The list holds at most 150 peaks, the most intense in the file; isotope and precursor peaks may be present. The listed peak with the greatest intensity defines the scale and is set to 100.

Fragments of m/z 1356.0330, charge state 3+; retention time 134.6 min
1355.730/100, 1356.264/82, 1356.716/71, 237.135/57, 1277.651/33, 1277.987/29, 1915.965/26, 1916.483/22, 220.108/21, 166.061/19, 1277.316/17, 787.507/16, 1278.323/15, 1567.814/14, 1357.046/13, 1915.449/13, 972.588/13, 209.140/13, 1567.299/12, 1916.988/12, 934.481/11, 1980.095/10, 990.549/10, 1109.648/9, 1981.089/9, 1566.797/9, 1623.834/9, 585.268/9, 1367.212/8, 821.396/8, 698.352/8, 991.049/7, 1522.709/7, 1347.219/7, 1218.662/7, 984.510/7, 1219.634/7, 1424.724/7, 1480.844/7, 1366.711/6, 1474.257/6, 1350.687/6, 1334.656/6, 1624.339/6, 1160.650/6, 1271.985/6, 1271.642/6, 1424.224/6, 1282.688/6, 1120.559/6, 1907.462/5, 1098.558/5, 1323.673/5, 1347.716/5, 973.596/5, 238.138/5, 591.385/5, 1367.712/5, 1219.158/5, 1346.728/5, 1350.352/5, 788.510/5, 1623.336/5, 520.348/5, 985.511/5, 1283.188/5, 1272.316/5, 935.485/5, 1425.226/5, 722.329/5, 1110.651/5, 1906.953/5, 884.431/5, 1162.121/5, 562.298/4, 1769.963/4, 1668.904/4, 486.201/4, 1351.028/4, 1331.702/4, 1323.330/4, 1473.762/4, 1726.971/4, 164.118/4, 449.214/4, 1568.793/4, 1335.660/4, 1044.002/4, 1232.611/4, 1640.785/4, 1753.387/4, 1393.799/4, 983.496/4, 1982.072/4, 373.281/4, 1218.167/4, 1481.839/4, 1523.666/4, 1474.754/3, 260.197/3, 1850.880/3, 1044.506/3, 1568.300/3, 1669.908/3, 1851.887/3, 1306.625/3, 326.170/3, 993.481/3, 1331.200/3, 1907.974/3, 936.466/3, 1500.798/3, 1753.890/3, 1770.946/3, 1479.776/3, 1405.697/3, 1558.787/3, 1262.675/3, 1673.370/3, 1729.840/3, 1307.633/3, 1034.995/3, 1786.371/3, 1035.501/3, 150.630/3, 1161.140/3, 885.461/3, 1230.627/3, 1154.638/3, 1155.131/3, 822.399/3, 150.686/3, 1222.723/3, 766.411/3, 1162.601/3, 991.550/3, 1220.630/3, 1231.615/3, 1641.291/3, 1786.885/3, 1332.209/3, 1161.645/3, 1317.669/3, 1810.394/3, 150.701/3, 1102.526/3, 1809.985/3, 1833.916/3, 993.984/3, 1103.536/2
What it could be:
  VHPDLC[+57.0215]VIWVDAHTDINTPLTTSSGNLHGQPVAFLLK	99%
Modified residues: carbamidomethylation on C6; Molecular formula: C183H285N49O54S; Monoisotopic mass: 4065.0782 Da; Precursor mass error: -0.3 ppm; Share of listed intensity explained: 47%; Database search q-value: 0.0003
Peak annotations:
* 209.140 = a2
* 237.135 = b2
* 238.138 = b2 isotope
* 260.197 = y2
* 326.170 = internal-PDL
* 373.281 = y3
* 449.214 = b4
* 486.201 = internal-PDLC[+57.0215]
* 520.348 = y4
* 562.298 = b5
* 585.268 = internal-PDLC[+57.0215]V
* 591.385 = y5
* 698.352 = internal-PDLC[+57.0215]VI
* 722.329 = b6
* 787.507 = y7
* 788.510 = y7 isotope
* 821.396 = b7
* 822.399 = b7 isotope
* 934.481 = b8
* 935.485 = b8 isotope
* 936.466 = b16++
* 972.588 = y9
* 973.596 = y9 isotope
* 990.549 = y19++
* 991.049 = y19++ isotope
* 991.550 = y19++ 2nd isotope
* 993.481 = b17++
* 993.984 = b17++ isotope
* 1034.995 = b18-H2O++
* 1035.501 = b18-H2O++ isotope
* 1044.002 = b18++
* 1044.506 = b18++ isotope
* 1109.648 = y10
* 1110.651 = y10 isotope
* 1120.559 = b9
* 1154.638 = y22++
* 1155.131 = y22++ isotope
* 1219.634 = b10
* 1220.630 = b10 isotope
* 1222.723 = y11
* 1262.675 = y24++
* 1277.316 = y35+++
* 1277.651 = y35+++ isotope
* 1277.987 = y35+++ 2nd isotope
* 1278.323 = y35+++ 3rd isotope
* 1331.200 = y25++
* 1331.702 = y25++ isotope
* 1332.209 = y25++ 2nd isotope
* 1334.656 = b11
* 1335.660 = b11 isotope
* 1350.352 = p-NH3+++
* 1350.687 = p-NH3+++ isotope
* 1351.028 = p-NH3+++ 2nd isotope
* 1366.711 = y26++
* 1367.212 = y26++ isotope
* 1367.712 = y26++ 2nd isotope
* 1393.799 = y13
* 1405.697 = b12
* 1424.224 = y27++
* 1424.724 = y27++ isotope
* 1425.226 = y27++ 2nd isotope
* 1473.762 = y28++
* 1474.257 = y28++ isotope
* 1474.754 = y28++ 2nd isotope
* 1566.797 = y29++
* 1567.299 = y29++ isotope
* 1623.336 = y30++
* 1623.834 = y30++ isotope
* 1624.339 = y30++ 2nd isotope
* 1668.904 = y16
* 1669.908 = y16 isotope
* 1729.840 = b32-NH3++
* 1769.963 = y17
* 1906.953 = y35-NH3++
* 1907.462 = y35-NH3++ isotope
* 1907.974 = y35-NH3++ 2nd isotope
* 1980.095 = y19
* 1981.089 = y19 isotope

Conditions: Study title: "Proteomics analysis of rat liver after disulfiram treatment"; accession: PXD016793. The biological material was derived from Rattus norvegicus. Sample details: strain: Sprague-Dawley; material: liver; treatment: disulfiram; dose: 100 mg/kg body weight; medium: standard diet; time: 12 weeks. The proteins had been digested by trypsin. Instrument and fragmentation method: Q Exactive, HCD.